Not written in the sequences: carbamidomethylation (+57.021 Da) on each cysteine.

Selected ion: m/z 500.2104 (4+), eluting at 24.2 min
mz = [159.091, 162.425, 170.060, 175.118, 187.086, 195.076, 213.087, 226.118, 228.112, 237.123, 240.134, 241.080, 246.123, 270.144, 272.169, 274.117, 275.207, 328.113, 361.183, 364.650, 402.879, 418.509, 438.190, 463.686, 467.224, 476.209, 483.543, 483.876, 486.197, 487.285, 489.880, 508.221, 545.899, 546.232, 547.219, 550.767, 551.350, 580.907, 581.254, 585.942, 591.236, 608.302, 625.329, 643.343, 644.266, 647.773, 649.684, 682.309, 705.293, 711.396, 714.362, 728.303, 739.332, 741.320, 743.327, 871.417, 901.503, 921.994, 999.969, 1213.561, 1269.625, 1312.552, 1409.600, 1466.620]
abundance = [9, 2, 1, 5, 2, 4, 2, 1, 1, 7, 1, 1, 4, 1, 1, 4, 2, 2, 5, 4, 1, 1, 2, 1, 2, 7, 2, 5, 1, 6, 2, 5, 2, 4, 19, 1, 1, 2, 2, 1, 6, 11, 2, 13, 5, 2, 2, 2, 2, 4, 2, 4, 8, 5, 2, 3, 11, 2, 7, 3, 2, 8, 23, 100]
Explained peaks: y1 +R 175.12, y3 +GE 361.18, y4 +D 476.21, y5 +D 591.24, y6²⁺ +H 364.65, y11 1312.55, y11³⁺ 438.19, y12 +P 1409.60, y13 +G 1466.62, y8-H2O²⁺ 463.69, y11-H2O²⁺ 647.77, b2-H2O 241.08, b3-H2O 328.11, int(SW-CO) 246.12, int(SW) 274.12, int(PPRDTD) 682.31, imm(W) 159.09
Peptide candidates:
1. EESWGPPRDTDHDDGER: confident, 99%
Modifications: none | Chemical formula: C81H116N26O34 | Theoretical neutral mass: 1996.8147 Da | Backbone bonds with an ion: 8 of 16 | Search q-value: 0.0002 | Neutral mass: 1996.812 Da | Order taken from the database: E1-W4, P7-D11, G15-E16

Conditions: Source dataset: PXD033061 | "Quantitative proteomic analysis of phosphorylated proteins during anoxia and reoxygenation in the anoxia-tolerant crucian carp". Sample species: Carassius carassius. Sample details: material: brain; extract: phosphopeptides (TiO2 enrichment). Digestion protease: trypsin. MS used: Q Exactive.